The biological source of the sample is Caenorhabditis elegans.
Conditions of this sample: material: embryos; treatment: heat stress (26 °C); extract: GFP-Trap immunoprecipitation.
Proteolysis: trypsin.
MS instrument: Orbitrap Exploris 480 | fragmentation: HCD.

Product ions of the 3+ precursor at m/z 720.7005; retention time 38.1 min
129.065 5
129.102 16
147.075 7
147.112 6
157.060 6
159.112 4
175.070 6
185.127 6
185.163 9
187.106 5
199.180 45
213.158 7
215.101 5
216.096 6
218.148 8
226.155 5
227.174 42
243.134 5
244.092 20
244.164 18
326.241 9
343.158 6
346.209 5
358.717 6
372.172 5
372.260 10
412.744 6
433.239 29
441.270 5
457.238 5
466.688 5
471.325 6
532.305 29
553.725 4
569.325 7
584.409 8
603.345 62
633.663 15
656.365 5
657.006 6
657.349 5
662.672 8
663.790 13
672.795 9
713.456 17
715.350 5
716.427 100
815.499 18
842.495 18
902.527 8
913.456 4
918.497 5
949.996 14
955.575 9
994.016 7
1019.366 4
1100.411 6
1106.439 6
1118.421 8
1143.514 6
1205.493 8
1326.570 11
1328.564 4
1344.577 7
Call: SSSPNM(ox)NKEDVLEELVKPK
Reliability: near certain, 99%
Competing matches: none
Modified residues: oxidation on M6
Error: +0.8 ppm
Explained intensity: 28%
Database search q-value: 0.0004
Neutral mass: 2159.080 Da
Residues whose order the peaks leave open: P4-D10
Explained peaks: 129.102: y1-H2O | 147.075: a2 | 147.112: y1 | 157.060: b2-H2O | 175.070: b2 | 226.155: y2-H2O | 244.092: b3-H2O | 244.164: y2 | 372.172: internal LEE | 372.260: y3 | 412.744: y7-H2O++ | 471.325: y4 | 553.725: b10++ | 584.409: y5 | 633.663: y16+++ | 662.672: y17+++ | 713.456: y6 | 842.495: y7 | 949.996: y16++ | 955.575: y8 | 1106.439: b10 | 1205.493: b11
Another precursor seems to contribute: LIVDQSEQDDNSVIAVSQAK (3+), giving 218.148: y2 | 227.174: b2 | 326.241: b3 | 346.209: y3 | 433.239: y4 | 441.270: b4 | 532.305: y5 | 569.325: b5 | 603.345: y6 | 716.427: y7 | 815.499: y8 | 902.527: y9 | 913.456: b8 | 1143.514: b10 | 1344.577: b12